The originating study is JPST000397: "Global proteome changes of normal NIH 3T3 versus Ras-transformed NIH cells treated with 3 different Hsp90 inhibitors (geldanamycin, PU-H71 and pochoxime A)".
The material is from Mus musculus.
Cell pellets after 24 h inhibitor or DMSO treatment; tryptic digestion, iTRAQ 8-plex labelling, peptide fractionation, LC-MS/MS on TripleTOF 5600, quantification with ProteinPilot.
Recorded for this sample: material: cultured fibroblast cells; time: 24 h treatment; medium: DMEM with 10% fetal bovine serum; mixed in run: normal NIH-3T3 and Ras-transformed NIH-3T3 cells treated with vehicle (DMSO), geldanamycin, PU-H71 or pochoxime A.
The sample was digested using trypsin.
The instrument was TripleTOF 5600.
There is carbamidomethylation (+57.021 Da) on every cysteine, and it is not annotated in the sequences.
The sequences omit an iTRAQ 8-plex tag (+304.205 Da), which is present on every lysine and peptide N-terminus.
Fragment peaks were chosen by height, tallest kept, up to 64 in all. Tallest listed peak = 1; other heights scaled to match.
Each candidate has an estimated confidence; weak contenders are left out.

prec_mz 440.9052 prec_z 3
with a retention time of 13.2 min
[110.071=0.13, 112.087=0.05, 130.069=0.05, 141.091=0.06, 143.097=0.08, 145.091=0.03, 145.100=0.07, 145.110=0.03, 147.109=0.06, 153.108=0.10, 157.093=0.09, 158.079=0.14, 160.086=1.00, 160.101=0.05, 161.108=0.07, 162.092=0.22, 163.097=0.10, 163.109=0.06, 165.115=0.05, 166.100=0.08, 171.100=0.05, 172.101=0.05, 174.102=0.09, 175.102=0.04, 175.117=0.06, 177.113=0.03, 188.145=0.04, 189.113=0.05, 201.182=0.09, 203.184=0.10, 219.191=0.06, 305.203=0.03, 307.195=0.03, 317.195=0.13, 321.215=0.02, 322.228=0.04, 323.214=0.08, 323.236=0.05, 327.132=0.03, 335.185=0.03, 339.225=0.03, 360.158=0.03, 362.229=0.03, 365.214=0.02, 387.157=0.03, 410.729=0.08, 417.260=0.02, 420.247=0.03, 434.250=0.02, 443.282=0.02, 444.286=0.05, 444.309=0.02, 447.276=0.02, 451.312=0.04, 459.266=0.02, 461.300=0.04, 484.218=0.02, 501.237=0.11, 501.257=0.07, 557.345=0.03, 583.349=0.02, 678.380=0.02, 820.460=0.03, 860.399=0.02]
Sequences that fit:
* RPFDPNDR (probable)
Modifications: only the fixed ones
Molecular formula: C50[13C]7H89N18[15N]O17
Monoisotopic mass: 1319.6889 Da
Precursor mass error: +3.7 ppm
Matched intensity: 10%
Backbone bonds with an ion: 4 of 7
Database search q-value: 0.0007
Source protein: Serine/arginine-rich splicing factor 7 (Srsf7, Q8BL97)
Precursor neutral mass: 1319.694 Da
Explained peaks: 501.237 y4, 410.729 b4++, 175.117 y1, 112.087 R-NH3 immonium, 387.157 y3-NH3, 820.460 b4, 459.266 b5++, 860.399 y7, 484.218 y4-NH3